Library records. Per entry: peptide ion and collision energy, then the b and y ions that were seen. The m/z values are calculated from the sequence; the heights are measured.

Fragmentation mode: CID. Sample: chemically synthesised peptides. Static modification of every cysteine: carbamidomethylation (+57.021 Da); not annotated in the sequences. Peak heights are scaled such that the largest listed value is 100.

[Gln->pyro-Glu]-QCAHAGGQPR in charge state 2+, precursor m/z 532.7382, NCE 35
175.119	2	y1
257.640	1	y5++
272.070	24	b2
343.107	1	b3
361.688	33	y7++
397.207	10	y8++
400.230	5	y3
457.252	12	y4
477.222	2	y9++
480.166	74	b4
514.273	100	y5
551.203	39	b5
585.310	80	y6
608.225	9	b6
665.246	7	b7
722.369	9	y7
793.406	31	y8

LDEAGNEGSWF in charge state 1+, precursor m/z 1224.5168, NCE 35
352.166	2	y2
429.198	3	b4
439.198	1	y3
496.219	2	y4
600.262	11	b6
625.262	8	y5
729.305	29	b7
739.305	10	y6
786.326	11	b8
796.326	34	y7
867.363	25	y8
873.358	26	b9
996.406	27	y9
1059.438	100	b10
1111.433	1	y10

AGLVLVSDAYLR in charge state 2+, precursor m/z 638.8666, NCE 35
242.150	13	b3
288.203	16	y2
341.218	26	b4
451.266	30	y3
454.302	48	b5
468.761	3	y8++
518.295	7	y9++
522.303	31	y4
553.371	77	b6
574.837	16	y10++
603.348	4	y11++
724.362	100	y6
755.430	9	b8
823.431	89	y7
826.467	25	b9
936.515	74	y8
989.530	19	b10
1035.583	12	y9
1102.614	17	b11

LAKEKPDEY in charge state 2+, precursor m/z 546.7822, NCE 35
182.081	6	y1
185.128	6	b2
311.124	4	y2
313.223	6	b3
391.724	6	b7++
442.266	26	b4
454.722	100	y7++
456.245	33	b8++
490.240	41	y8++
523.203	33	y4
570.361	12	b5
651.298	20	y5
667.414	1	b6
780.341	35	y6
782.441	22	b7
908.436	26	y7
911.483	10	b8
979.473	5	y8

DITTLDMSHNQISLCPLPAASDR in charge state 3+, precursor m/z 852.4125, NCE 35
377.178	2	y3
413.725	6	y8++
431.214	1	b4
448.215	1	y4
493.740	13	y9++
519.252	2	y5
544.298	1	b5
550.282	2	y10++
593.798	6	y11++
616.305	23	y6
628.782	7	b11++
650.340	2	y12++
685.324	10	b12++
714.369	2	y13++
729.389	15	y7
771.391	2	y14++
785.383	12	b14++
790.365	6	b7
826.442	100	y8
839.920	3	y15++
865.398	18	b15++
877.397	1	b8
913.924	3	b16++
948.956	2	y17++
970.466	15	b17++
986.472	34	y9
1014.456	2	b9
1018.993	1	b18++
1054.511	3	b19++
1063.012	3	y19++
1090.030	3	b20++
1099.556	4	y10
1113.536	3	y20++
1128.499	1	b10
1133.546	3	b21++
1164.060	2	y21++
1186.589	5	y11
1256.558	4	b11
1369.642	9	b12
1456.674	3	b13
1569.758	6	b14
1729.788	3	b15

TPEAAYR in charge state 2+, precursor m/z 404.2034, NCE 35
175.119	5	y1
199.108	11	b2
328.150	5	b3
338.182	8	y2
353.680	100	y6++
409.219	10	y3
470.225	1	b5
480.257	24	y4
609.299	31	y5
706.352	4	y6

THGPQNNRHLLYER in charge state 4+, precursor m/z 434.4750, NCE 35
175.119	2	y1
239.114	10	b2
290.658	1	y4++
304.162	2	y2
347.200	3	y5++
348.169	4	b9+++
385.864	8	b10+++
405.551	3	y9+++
415.730	4	y6++
423.558	14	b11+++
448.237	1	y10+++
453.220	1	b8++
467.225	21	y3
477.913	2	b12+++
480.588	5	y11+++
493.780	6	y7++
499.595	100	y12+++
521.247	2	b5
521.750	17	b9++
545.282	5	y13+++
550.802	2	y8++
578.292	6	b10++
580.309	9	y4
607.823	3	y9++
635.290	2	b6
671.852	1	y10++
693.393	1	y5